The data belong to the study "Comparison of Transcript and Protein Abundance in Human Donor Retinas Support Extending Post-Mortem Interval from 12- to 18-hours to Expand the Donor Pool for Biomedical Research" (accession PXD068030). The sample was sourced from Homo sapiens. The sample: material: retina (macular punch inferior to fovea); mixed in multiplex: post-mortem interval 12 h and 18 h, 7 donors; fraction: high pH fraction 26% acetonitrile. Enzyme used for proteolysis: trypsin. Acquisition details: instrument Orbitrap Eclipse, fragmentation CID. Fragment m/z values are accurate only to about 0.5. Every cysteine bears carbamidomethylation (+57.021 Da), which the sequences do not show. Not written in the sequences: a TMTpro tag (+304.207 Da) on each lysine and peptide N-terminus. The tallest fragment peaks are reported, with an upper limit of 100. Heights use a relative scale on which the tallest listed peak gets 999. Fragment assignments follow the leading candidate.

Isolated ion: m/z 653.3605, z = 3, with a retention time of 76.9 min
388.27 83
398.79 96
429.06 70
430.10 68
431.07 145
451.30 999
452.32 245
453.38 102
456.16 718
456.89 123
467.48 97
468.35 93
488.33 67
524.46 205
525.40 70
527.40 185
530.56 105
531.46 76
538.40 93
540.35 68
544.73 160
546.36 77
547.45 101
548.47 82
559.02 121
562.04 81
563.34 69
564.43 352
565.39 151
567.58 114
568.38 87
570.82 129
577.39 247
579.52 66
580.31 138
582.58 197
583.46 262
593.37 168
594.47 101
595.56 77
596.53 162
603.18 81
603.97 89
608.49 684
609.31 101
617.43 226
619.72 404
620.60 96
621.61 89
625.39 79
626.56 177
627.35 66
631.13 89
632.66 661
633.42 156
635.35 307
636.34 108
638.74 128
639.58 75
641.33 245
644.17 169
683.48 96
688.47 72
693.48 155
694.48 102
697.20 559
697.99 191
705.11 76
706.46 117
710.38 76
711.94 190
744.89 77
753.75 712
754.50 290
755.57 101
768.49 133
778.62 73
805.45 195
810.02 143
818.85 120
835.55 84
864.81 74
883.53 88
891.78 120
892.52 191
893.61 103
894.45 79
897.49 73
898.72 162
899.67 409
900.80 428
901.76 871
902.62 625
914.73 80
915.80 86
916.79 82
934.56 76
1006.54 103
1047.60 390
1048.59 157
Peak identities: 593.37: y5+ | 706.46: y6+ +I | 805.45: y7+ +V | 934.56: y8+ +E | 1047.60: y9+ +L | 524.46: y9++ | 456.16: b5++ | 577.39: b7++ +LE | 683.48: b9++ +VI | 711.94: b10++ +G | 892.52: b13++ +LTF | 688.47: y6-H2O+ | 1006.54: b6-H2O+ | 768.49: b11++ or a4+ | 1048.59: y9+ iso1
ID: YGRDDLEVIGLTFR (prob. 0.99)
Modified residues: only the fixed ones | Molecular formula: C82[13C]7H141N21[15N]2O26 | Precursor error: +0.2 ppm | Bonds covered: 7 of 13 | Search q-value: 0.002 | From protein: Arrestin-C (ARR3, P36575) | Organism: Homo sapiens | Measured neutral mass: 1957.060 Da